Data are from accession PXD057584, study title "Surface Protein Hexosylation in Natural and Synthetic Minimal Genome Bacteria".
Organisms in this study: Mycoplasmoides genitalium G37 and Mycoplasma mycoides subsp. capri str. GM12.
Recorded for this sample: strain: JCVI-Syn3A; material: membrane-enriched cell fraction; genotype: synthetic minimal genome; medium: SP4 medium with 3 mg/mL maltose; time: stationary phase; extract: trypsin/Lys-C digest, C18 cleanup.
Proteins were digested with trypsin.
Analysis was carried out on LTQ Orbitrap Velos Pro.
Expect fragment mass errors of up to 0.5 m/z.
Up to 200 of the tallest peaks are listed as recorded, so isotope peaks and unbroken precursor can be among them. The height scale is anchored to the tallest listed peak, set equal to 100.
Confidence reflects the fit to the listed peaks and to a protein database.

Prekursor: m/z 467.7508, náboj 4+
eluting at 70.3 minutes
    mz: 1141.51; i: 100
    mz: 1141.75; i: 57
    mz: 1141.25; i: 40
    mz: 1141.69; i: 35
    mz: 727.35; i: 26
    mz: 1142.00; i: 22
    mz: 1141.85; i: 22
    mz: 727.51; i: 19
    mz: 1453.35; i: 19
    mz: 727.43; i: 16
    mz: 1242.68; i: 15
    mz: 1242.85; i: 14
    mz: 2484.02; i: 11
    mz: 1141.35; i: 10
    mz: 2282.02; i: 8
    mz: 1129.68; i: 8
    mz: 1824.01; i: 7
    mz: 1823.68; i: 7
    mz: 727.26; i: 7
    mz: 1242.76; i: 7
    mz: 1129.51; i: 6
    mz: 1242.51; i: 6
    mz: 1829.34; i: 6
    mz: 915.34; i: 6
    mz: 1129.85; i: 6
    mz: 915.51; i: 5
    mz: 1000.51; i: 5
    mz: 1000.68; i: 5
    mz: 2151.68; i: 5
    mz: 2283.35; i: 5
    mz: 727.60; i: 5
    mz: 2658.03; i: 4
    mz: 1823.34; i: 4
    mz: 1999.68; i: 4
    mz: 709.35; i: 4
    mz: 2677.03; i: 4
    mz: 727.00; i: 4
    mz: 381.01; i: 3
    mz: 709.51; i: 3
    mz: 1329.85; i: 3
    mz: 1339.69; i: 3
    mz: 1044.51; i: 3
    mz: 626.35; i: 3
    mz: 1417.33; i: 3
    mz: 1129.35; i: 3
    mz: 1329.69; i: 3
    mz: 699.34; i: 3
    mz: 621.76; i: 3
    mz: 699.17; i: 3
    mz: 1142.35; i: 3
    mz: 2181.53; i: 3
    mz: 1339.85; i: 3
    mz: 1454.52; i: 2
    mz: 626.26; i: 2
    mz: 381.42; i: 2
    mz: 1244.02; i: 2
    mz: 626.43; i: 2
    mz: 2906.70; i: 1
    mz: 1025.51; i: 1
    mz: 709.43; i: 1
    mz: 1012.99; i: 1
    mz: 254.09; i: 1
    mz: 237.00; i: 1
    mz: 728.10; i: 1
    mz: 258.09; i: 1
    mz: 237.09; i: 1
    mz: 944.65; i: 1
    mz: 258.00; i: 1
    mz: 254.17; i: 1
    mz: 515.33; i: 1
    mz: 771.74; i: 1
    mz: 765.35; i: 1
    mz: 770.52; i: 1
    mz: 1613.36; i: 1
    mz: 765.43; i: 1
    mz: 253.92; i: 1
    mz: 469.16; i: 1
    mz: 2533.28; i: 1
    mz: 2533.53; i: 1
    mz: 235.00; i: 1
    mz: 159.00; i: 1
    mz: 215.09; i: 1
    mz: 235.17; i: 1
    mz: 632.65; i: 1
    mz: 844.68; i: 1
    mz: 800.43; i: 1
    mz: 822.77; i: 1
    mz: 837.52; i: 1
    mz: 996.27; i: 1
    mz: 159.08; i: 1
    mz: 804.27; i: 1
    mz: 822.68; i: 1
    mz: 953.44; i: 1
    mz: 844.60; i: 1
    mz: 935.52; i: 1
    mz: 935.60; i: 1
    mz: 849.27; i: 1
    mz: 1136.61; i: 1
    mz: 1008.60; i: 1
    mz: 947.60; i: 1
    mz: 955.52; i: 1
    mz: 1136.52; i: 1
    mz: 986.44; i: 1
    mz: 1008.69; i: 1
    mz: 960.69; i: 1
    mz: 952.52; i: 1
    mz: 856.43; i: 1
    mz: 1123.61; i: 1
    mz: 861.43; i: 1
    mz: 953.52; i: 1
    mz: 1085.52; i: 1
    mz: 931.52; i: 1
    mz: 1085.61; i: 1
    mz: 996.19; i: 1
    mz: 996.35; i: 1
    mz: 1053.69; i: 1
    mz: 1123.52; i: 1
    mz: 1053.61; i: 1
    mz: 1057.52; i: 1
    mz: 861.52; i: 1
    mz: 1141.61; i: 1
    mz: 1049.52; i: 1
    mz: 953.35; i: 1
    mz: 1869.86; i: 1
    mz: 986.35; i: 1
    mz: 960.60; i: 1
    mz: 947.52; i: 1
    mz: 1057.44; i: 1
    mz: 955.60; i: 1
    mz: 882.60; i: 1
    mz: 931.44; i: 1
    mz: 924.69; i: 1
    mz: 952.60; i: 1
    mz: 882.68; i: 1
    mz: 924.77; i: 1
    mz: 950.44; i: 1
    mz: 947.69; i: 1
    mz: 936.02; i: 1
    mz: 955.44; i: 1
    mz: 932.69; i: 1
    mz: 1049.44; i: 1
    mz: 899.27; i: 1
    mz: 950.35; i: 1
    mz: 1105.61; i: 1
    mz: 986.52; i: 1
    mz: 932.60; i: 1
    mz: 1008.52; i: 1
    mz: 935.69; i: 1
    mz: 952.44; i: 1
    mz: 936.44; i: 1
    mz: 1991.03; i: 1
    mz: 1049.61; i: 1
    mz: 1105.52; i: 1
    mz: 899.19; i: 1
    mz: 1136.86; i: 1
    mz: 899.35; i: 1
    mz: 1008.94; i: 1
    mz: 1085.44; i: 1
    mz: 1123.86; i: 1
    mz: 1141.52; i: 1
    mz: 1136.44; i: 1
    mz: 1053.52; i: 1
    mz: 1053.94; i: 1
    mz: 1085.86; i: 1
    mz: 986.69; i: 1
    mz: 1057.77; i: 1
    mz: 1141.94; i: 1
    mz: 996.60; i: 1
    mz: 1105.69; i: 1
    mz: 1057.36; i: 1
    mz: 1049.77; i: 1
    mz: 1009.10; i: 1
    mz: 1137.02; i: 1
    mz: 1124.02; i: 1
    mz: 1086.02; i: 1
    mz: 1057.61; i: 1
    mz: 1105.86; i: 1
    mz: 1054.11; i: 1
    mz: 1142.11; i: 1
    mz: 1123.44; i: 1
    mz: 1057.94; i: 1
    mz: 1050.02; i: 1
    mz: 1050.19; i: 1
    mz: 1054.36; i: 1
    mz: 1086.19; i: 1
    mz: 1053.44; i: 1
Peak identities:
* 915.34 = y8
* 1044.51 = y9
* 1141.51 = y10
* 381.42 = y10+++
* 1242.68 = y11
* 621.76 = y11++
* 626.35 = b5
* 727.35 = b6
* 709.35 = b6-H2O
* 699.34 = a6
Possible sequences: {"VHFELTPELSKPEVDK": 0.90}
Precursor mass error: +0.7 ppm; Share of listed intensity explained: 27%; Bond coverage: 4 of 15; Source protein: Glycerol kinase (glpK, Q6MTY7); Protein positions: 470-485; Measured neutral mass: 1866.974 Da; Order taken from the database: V1-L5, L9-K16